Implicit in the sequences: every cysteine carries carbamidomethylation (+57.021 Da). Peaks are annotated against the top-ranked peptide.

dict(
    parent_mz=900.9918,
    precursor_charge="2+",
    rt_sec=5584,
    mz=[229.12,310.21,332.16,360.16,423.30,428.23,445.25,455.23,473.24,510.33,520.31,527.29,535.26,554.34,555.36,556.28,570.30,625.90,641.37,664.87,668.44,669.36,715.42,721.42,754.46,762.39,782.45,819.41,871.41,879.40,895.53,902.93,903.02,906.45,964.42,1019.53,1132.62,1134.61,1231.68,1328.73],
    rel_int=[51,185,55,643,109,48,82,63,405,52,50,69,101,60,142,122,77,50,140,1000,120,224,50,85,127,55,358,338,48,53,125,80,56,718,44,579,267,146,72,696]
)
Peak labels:
535.26	y_4
762.39	y_6
819.41	y_7
906.45	y_8
1019.53	y_9
1132.62	y_10
1231.68	y_11
1328.73	y_12
664.87	y_12++
721.42	y_13++
229.12	b_2
360.16	b_3
473.24	b_4
570.30	b_5
669.36	b_6
782.45	b_7
895.53	b_8
455.23	b_4-H2O
332.16	a_3
445.25	a_4
641.37	a_6
754.46	a_7
310.21	int LPV
423.30	int LPVL
510.33	int PVLLS
Possible identities:
1. IDMLPVLLSGNLCSLR, 99%
Modifications: only the fixed ones | Chemical formula: C78H137N21O23S2 | Calculated monoisotopic mass: 1799.9638 Da | Bond coverage: 10 of 15 | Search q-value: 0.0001 | Observed mass: 1799.969 Da | Residues the ladder does not order: I1-D2, N11-L12, C13-R16

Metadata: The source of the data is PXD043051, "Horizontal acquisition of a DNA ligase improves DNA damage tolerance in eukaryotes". The sample under study is from Adineta vaga. Sample details: material: whole animal soluble protein extract. Digestion enzyme: trypsin. Instrument | timsTOF Pro.